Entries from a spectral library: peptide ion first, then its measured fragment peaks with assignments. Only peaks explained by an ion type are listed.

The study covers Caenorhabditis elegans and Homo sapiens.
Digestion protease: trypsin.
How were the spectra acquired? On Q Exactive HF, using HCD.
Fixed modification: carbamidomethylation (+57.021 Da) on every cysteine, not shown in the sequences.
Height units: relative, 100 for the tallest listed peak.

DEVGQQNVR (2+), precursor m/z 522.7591
84.045 <13> "imm. E-H2O"
88.040 <11> "a1"
101.071 <14> "imm. Q"
102.056 <25> "imm. E"
112.087 <8> "imm. R-NH3"
129.103 <39> "int. VG-CO"
157.097 <6> "int. VG"
158.092 <14> "y1-NH3"
175.120 <49> "y1"
186.088 <9> "int. GQ"
214.118 <9> "int. NV"
217.082 <84> "a2"
245.077 <95> "b2"
285.156 <6> "int. VGQ"
388.229 <11> "y3"
499.263 <6> "y4-NH3"
516.292 <20> "y4"
644.350 <15> "y5"
684.339 <11> "y6-NH3"
701.369 <100> "y6"
800.437 <26> "y7"
Confidence in the match: confident, 99%

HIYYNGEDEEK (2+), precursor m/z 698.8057
102.056 <7> "imm. E"
110.072 <58> "imm. H"
129.103 <17> "y1-H2O"
130.086 <11> "y1-NH3"
136.076 <8> "imm. Y"
147.113 <21> "y1"
223.155 <100> "a2"
245.077 <5> "int. ED"
251.150 <51> "b2"
258.144 <12> "y2-H2O"
276.156 <7> "y2"
387.189 <4> "y3-H2O"
396.202 <15> "b3-H2O"
405.197 <5> "y3"
414.215 <5> "b3"
416.138 <3> "int. NGED"
520.228 <9> "y4"
691.321 <5> "b5"
706.289 <9> "y6"
748.338 <4> "b6"
820.332 <9> "y7"
983.390 <8> "y8"
992.424 <4> "b8"
1129.427 <3> "y9-NH3"
1146.457 <34> "y9"
1259.539 <8> "y10"
Confidence in the match: confident, 99%